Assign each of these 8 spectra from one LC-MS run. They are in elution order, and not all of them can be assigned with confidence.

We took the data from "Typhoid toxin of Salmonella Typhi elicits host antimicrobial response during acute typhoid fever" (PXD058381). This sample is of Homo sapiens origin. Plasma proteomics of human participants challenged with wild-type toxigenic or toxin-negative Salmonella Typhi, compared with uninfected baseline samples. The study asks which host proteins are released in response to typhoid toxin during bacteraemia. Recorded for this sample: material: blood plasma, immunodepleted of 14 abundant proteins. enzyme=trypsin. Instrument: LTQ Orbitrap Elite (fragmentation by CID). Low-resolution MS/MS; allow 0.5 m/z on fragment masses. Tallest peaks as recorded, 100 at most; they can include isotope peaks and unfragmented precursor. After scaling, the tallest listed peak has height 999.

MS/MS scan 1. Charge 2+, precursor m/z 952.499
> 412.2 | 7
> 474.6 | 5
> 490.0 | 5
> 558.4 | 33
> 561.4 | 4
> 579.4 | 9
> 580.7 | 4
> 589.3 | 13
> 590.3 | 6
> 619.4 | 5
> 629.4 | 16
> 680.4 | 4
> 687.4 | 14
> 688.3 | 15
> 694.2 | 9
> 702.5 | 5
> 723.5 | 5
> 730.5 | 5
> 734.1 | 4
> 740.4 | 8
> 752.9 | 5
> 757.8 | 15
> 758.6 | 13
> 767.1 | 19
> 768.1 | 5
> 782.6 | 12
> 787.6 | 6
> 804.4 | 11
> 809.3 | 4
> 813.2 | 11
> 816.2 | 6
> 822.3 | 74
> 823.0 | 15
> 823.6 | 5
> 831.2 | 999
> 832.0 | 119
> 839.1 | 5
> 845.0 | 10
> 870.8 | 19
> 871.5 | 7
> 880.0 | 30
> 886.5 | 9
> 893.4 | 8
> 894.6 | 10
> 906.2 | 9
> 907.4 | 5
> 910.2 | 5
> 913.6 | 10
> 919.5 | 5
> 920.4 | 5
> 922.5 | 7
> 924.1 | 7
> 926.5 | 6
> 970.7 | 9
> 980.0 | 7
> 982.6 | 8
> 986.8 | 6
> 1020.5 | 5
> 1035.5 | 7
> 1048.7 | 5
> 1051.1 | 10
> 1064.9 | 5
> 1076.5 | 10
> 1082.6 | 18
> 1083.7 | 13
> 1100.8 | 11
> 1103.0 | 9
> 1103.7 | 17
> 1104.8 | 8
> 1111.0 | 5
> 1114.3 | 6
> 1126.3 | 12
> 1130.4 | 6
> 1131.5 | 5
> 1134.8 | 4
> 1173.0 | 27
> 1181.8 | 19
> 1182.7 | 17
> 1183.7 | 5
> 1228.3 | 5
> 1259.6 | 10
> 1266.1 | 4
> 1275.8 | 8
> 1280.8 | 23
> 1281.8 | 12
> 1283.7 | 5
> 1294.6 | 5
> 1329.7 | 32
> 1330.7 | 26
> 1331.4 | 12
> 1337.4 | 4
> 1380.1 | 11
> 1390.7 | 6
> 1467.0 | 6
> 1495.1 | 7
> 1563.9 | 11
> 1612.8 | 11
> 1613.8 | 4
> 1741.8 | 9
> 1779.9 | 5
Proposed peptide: QDPPSVVVTSHQAPGEKK
How sure: 0.99
Elemental formula: C82H134N24O28; Matched intensity: 53%; Bond coverage: 3 of 17; Organism: Homo sapiens
Ions assigned: 558.4: y(5), 831.2: y(16)(2+), 1280.8: y(12), 1281.8: y(12) M+1, 1329.7: b(13)-NH3, 1330.7: b(13)-NH3 M+1

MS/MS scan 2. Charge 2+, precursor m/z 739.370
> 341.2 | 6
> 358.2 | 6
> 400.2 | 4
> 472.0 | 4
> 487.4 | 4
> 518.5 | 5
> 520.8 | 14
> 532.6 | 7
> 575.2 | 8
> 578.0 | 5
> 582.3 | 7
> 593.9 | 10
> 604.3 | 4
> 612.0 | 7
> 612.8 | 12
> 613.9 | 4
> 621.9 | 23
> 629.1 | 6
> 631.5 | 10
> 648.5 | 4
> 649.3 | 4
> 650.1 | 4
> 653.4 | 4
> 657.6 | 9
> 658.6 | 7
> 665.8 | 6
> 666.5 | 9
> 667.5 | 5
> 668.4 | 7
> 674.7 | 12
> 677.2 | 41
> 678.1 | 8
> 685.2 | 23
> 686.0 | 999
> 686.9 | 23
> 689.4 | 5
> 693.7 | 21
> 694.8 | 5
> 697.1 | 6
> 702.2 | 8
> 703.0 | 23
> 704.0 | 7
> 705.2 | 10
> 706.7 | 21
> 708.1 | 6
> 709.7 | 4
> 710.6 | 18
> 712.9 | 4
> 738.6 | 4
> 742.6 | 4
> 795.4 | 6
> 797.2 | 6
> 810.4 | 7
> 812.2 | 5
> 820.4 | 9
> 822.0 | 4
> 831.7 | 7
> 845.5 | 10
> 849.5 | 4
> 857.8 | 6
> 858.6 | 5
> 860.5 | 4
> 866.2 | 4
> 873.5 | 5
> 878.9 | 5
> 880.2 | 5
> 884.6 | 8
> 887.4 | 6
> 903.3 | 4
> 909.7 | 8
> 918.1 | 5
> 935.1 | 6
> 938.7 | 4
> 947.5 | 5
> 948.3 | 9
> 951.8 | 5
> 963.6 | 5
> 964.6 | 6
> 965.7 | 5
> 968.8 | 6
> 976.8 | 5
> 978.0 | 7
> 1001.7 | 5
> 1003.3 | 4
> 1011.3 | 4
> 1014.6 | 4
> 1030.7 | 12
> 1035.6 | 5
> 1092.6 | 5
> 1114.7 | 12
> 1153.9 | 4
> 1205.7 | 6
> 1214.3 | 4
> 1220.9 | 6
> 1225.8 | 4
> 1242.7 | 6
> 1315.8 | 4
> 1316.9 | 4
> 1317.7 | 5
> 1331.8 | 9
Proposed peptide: AGTKAAEGVSAADMAK
How sure: 0.60
Ions assigned: 621.9: b(14)-H2O(2+), 693.7: y(7), 694.8: y(7) M+1

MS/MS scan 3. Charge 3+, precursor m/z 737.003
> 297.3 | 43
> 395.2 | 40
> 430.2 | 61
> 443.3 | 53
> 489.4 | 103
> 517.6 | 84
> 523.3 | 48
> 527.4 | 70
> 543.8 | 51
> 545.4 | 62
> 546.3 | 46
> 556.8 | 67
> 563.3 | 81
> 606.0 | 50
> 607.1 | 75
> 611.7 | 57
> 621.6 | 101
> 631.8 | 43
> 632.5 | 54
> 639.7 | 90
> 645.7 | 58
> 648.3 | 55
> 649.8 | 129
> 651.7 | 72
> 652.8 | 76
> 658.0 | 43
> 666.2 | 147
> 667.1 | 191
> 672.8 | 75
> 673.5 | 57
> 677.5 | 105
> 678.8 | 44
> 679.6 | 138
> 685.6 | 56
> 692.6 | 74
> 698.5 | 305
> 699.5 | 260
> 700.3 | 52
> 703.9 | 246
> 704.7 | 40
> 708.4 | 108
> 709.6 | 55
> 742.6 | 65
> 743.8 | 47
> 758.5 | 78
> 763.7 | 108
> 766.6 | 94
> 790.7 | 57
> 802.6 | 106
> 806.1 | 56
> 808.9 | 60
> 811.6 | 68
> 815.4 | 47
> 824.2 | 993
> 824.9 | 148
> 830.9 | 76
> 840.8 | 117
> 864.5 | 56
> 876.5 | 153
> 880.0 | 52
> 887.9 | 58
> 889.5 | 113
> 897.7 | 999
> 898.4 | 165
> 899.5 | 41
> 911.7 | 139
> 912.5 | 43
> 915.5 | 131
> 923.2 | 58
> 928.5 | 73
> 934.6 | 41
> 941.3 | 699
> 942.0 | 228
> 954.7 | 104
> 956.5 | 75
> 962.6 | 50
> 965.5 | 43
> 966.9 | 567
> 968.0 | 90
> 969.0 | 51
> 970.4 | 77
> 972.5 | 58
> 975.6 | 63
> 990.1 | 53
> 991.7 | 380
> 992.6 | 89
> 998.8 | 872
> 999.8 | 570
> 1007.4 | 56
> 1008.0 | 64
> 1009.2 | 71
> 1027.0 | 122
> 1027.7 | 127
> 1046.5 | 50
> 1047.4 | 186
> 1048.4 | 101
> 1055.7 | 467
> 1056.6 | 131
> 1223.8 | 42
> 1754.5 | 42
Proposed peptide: VGATSFYSTC[+57.0215]QSNGKWSNSK
How sure: 0.99
Elemental formula: C94H141N27O33S; Matched intensity: 30%; Bond coverage: 10 of 19; Organism: Homo sapiens
Ions assigned: 563.3: b(6), 648.3: y(11)(2+), 708.4: b(7)-H2O, 742.6: y(13)(2+), 824.2: y(14)(2+), 887.9: b(16)(2+), 897.7: y(15)(2+), 941.3: y(16)(2+), 991.7: y(17)(2+), 1007.4: y(9), 1027.0: y(18)(2+), 1055.7: y(19)(2+)

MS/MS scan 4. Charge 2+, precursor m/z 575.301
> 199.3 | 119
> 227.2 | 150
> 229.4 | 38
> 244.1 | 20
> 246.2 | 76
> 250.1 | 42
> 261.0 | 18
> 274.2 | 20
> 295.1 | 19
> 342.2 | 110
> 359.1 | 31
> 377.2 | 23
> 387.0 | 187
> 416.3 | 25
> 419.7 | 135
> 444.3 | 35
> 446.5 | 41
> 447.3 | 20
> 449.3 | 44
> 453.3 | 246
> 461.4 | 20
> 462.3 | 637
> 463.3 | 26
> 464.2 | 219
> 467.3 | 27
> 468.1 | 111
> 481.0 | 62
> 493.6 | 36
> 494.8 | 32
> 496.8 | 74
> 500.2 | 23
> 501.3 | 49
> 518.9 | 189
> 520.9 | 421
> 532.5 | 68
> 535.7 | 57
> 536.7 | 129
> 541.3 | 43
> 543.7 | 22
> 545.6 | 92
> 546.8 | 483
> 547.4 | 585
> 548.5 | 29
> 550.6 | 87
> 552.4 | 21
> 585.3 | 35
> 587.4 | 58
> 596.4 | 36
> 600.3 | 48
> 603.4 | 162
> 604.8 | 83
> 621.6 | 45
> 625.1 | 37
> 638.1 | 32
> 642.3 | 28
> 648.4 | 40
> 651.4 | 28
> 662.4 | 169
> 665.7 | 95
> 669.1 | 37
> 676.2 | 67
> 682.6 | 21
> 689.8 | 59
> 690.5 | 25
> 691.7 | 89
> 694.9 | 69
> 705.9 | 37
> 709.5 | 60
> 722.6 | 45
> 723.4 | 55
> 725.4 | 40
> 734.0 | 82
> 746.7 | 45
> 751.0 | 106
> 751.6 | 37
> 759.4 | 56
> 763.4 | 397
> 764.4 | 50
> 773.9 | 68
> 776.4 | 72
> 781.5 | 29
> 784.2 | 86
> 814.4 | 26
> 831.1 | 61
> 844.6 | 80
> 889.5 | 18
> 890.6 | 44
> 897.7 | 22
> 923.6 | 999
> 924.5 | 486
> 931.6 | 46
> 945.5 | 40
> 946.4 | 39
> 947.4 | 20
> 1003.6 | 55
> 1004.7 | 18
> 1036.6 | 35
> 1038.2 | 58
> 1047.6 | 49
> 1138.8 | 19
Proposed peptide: LLC[+57.0215]TDPGFVK
How sure: 0.99
Elemental formula: C52H84N12O15S; Matched intensity: 46%; Bond coverage: 7 of 9; Organism: Homo sapiens
Ions assigned: 199.3: a(2), 227.2: b(2), 246.2: y(2), 453.3: y(8)-H2O(2+), 462.3: y(8)(2+), 518.9: y(9)(2+), 547.4: y(5), 548.5: y(5) M+1, 585.3: b(5)-H2O, 603.4: b(5), 662.4: y(6), 763.4: y(7), 764.4: y(7) M+1, 923.6: y(8), 924.5: y(8) M+1, 1003.6: b(9), 1004.7: b(9) M+1, 1036.6: y(9)

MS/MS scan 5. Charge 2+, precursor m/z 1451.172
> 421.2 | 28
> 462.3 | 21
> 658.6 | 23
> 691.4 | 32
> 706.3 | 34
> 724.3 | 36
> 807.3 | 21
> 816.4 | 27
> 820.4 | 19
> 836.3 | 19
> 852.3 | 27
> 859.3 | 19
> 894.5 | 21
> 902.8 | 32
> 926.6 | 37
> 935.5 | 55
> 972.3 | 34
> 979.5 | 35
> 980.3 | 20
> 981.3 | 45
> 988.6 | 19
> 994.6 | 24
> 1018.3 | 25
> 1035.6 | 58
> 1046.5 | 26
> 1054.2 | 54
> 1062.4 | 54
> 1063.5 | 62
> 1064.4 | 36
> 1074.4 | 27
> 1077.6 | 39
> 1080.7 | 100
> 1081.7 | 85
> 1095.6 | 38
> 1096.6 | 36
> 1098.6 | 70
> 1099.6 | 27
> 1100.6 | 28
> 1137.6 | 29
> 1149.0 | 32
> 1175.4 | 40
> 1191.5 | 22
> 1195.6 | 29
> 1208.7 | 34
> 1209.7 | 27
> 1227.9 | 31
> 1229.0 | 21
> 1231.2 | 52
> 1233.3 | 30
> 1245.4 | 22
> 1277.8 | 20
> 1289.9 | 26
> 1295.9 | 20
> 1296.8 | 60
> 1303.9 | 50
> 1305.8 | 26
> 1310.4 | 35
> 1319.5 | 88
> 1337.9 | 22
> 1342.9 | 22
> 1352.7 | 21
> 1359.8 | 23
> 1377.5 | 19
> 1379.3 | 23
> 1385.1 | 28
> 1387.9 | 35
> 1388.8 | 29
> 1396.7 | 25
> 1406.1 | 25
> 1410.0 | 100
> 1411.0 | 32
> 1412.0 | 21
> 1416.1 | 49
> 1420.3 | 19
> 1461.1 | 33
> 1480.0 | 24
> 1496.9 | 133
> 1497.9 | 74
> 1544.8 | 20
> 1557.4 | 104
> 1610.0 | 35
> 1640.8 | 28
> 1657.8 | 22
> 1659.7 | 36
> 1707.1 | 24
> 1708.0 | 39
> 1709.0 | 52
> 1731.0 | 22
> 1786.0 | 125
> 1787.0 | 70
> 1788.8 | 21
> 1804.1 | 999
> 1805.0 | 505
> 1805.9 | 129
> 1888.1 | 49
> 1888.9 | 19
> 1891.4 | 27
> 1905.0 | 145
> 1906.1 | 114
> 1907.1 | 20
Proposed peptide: YTC[+57.0215]QGNSWTPPISNSLTC[+57.0215]EKDTLTK
How sure: 0.99
Elemental formula: C123H193N33O44S2; Matched intensity: 55%; Bond coverage: 13 of 24; Organism: Homo sapiens
Ions assigned: 462.3: y(4), 706.3: b(6)-H2O, 724.3: b(6), 979.5: b(8)-H2O, 980.3: b(8)-H2O M+1, 994.6: y(8), 1080.7: b(9)-H2O or y(19)-H2O(2+), 1095.6: y(9), 1098.6: b(9), 1099.6: b(9) M+1, 1195.6: b(10), 1208.7: y(10), 1209.7: y(10) M+1, 1277.8: y(11)-H2O, 1295.9: y(11), 1319.5: y(23)(2+), 1410.0: y(12), 1411.0: y(12) M+1, 1496.9: y(13), 1497.9: y(13) M+1, 1610.0: y(14), 1707.1: y(15), 1786.0: y(16)-H2O, 1804.1: y(16), 1805.0: y(16) M+1, 1888.1: y(17)-NH3, 1888.9: y(17)-NH3 M+1, 1905.0: y(17), 1906.1: y(17) M+1

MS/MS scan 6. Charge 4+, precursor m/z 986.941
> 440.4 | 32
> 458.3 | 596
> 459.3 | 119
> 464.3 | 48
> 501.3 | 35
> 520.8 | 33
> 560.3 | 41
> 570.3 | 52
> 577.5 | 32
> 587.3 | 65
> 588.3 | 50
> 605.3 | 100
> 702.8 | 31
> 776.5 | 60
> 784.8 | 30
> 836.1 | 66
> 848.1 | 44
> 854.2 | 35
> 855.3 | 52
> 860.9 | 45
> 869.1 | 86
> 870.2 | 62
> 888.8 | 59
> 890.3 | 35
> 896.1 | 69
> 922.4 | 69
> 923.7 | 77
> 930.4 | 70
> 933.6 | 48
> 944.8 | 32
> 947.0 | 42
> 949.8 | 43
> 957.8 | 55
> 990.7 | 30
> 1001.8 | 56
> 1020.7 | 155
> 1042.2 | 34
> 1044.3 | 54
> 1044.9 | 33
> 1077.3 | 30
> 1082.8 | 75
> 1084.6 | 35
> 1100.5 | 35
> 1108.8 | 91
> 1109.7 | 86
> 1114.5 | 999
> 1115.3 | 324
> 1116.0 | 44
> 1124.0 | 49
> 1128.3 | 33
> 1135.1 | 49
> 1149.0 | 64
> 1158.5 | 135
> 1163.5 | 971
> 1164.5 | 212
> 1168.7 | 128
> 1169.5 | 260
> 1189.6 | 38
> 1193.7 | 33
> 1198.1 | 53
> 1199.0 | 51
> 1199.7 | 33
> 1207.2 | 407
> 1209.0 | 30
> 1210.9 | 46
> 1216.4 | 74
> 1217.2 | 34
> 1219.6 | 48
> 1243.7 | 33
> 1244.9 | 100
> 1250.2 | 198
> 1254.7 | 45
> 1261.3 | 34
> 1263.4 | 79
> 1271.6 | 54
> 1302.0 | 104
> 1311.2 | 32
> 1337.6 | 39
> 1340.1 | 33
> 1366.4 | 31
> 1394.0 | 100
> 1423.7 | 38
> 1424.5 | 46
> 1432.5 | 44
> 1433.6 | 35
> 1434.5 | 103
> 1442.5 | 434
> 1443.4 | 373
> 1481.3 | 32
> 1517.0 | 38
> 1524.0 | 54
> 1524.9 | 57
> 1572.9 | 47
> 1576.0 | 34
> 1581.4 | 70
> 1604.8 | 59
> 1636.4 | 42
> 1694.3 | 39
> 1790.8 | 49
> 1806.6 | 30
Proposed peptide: TPENYPNAGLTMNYC[+57.0215]RNPDADKGPWC[+57.0215]FTTDPSVR
How sure: 0.90
Elemental formula: C169H250N48O56S3; Matched intensity: 36%; Bond coverage: 8 of 33; Organism: Homo sapiens
Ions assigned: 458.3: y(4), 459.3: y(4) M+1, 587.3: b(5)-H2O, 605.3: b(5), 869.1: y(15)(2+), 922.4: y(8), 1114.5: y(29)(3+), 1158.5: b(11), 1163.5: b(30)(3+), 1168.7: y(30)(3+), 1198.1: b(21)(2+), 1394.0: y(23)(2+), 1636.4: b(28)(2+)

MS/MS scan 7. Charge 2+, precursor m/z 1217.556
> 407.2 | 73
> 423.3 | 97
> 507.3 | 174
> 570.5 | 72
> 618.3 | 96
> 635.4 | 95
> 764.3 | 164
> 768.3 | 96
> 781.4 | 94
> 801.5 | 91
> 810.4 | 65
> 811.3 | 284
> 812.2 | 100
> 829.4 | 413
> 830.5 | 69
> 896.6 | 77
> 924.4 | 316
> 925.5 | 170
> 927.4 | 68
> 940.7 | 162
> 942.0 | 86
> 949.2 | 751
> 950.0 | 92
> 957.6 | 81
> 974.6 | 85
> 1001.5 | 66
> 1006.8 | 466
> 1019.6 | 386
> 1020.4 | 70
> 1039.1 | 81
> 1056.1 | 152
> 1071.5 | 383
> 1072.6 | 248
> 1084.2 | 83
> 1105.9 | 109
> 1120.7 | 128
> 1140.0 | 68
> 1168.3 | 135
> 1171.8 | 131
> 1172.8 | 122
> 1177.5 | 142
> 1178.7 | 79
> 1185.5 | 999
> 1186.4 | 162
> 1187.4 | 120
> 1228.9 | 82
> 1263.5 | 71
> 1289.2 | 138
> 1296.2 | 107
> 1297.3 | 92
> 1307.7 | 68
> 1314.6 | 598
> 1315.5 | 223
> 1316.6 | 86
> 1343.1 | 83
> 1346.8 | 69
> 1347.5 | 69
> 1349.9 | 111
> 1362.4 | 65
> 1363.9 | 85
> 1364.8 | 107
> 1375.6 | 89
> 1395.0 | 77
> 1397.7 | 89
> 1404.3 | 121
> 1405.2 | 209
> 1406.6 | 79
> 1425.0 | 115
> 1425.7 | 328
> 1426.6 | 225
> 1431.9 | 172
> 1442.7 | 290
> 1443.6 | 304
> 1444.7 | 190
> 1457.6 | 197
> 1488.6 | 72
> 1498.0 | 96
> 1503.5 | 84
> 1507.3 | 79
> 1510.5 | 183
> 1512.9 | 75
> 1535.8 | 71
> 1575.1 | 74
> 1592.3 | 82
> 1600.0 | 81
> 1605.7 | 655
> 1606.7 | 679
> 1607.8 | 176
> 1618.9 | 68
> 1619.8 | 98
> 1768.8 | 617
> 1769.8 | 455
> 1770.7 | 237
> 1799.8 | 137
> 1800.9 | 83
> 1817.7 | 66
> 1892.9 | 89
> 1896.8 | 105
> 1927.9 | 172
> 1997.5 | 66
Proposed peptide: [-17.0265]-QIVVDKYYQENFC[+57.0215]EQIC[+57.0215]SK
How sure: 0.99
Elemental formula: C107H160N26O35S2; Matched intensity: 55%; Bond coverage: 13 of 18; Organism: Homo sapiens
Ions assigned: 423.3: b(4), 507.3: y(4), 618.3: y(5)-NH3, 635.4: y(5), 764.3: y(6), 801.5: a(7), 829.4: b(7), 830.5: b(7) M+1, 924.4: y(7), 925.5: y(7) M+1, 949.2: y(14)(2+), 974.6: b(8)-H2O, 1006.8: y(15)(2+), 1056.1: y(16)(2+), 1071.5: y(8), 1072.6: y(8) M+1, 1120.7: b(9), 1185.5: y(9), 1186.4: y(9) M+1, 1314.6: y(10), 1315.5: y(10) M+1, 1346.8: b(11)-NH3, 1442.7: y(11), 1443.6: y(11) M+1, 1605.7: y(12), 1606.7: y(12) M+1, 1768.8: y(13), 1769.8: y(13) M+1, 1799.8: b(14), 1800.9: b(14) M+1, 1896.8: y(14), 1927.9: b(15)

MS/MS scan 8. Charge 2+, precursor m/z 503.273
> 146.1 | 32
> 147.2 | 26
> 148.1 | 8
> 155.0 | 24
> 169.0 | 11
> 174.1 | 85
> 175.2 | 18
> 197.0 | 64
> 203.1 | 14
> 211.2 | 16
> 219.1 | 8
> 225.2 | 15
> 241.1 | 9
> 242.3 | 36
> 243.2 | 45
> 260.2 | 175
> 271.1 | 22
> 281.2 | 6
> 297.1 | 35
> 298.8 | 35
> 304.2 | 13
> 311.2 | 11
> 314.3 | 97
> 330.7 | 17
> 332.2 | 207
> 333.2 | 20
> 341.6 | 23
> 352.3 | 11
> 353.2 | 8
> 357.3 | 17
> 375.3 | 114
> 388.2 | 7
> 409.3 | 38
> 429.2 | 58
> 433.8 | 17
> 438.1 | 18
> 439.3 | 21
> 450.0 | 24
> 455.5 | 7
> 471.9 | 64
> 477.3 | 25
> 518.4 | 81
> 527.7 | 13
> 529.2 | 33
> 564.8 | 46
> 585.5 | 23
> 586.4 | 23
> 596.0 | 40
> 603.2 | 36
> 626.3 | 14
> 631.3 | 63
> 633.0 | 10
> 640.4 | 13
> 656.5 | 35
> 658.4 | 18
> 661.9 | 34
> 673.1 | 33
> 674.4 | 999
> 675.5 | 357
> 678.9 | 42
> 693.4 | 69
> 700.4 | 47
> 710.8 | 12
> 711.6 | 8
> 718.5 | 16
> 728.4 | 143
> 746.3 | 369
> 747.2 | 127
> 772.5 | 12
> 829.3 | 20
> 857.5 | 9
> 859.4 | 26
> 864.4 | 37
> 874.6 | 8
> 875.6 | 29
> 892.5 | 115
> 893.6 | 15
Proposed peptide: MQAINTSIK
How sure: 0.55
Ions assigned: 260.2: y(2) or b(2), 314.3: b(3)-NH3, 631.3: a(6), 675.5: y(6), 728.4: b(7)-H2O or y(7)-H2O, 746.3: y(7) or b(7), 859.4: b(8)